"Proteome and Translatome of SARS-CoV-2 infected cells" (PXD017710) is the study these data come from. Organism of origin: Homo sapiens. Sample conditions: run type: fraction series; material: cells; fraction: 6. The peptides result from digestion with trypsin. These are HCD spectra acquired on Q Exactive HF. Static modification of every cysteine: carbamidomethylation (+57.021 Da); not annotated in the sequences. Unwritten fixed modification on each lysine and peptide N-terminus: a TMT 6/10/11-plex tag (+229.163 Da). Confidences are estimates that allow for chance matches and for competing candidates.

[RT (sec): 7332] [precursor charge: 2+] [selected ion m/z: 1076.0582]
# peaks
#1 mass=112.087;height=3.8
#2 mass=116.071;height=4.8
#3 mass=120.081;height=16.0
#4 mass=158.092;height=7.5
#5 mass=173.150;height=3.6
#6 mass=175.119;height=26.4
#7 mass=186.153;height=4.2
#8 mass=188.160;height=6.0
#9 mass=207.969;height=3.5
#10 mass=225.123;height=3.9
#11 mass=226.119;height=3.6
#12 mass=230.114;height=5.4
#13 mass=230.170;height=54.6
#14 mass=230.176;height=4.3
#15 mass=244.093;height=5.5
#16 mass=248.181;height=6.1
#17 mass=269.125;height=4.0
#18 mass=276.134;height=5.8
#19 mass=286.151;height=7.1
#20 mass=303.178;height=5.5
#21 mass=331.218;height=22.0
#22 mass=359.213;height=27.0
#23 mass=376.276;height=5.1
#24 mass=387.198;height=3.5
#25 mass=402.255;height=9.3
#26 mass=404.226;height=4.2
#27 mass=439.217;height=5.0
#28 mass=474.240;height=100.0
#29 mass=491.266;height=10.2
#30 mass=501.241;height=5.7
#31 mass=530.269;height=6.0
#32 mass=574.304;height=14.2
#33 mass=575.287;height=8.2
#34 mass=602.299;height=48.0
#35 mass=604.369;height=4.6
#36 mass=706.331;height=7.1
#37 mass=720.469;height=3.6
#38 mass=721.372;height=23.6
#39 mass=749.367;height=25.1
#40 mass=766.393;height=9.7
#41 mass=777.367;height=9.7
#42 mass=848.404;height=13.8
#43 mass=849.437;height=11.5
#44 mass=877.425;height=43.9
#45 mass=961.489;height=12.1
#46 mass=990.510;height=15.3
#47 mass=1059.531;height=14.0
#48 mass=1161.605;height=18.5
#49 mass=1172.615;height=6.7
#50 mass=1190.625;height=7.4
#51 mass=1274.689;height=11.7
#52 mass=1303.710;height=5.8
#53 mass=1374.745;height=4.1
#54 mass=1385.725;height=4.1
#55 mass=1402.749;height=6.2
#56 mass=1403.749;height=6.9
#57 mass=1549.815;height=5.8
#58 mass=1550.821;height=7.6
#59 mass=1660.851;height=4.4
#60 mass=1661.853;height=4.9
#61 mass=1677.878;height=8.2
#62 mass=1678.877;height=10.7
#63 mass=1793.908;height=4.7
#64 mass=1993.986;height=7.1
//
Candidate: EDQFQLSLLAAMGNTQR (confident, 99%)
Modifications: only the fixed ones; Elemental formula: C89[13C]4H152N25[15N]O30S; Mass error: +1.2 ppm; Matched intensity: 84%; Bond coverage: 14 of 16; Protein: Coatomer subunit beta (COPB1, P53618); Location: 686-702; Species: Homo sapiens; Observed mass: 2150.102 Da; Stretches of unproven order: S7-L8, G13-N14
Explained peaks:
- 112.087: immonium R-NH3
- 120.081: immonium F
- 158.092: y1-NH3+
- 175.119: y1+
- 230.114: internal-TQ
- 230.170: cleaved tag
- 244.093: internal-DQ
- 276.134: internal-QF
- 286.151: y2-NH3+
- 303.178: y2+
- 331.218: a1+
- 359.213: b1+
- 387.198: y3-NH3+
- 404.226: y3+
- 474.240: b2+
- 501.241: y4-NH3+
- 574.304: a3+
- 575.287: y5+
- 602.299: b3+
- 706.331: y6+
- 721.372: a4+
- 749.367: b4+
- 777.367: y7+
- 848.404: y8+
- 877.425: b5+
- 961.489: y9+
- 990.510: b6+
- 1059.531: b7-H2O+
- 1161.605: y11+
- 1172.615: b8-H2O+
- 1190.625: b8+
- 1274.689: y12+
- 1303.710: b9+
- 1374.745: b10+
- 1385.725: y13-NH3+
- 1402.749: y13+
- 1403.749: y13+ 13C
- 1549.815: y14+
- 1550.821: y14+ 13C
- 1660.851: y15-NH3+
- 1661.853: y15-NH3+ 13C
- 1677.878: y15+
- 1678.877: y15+ 13C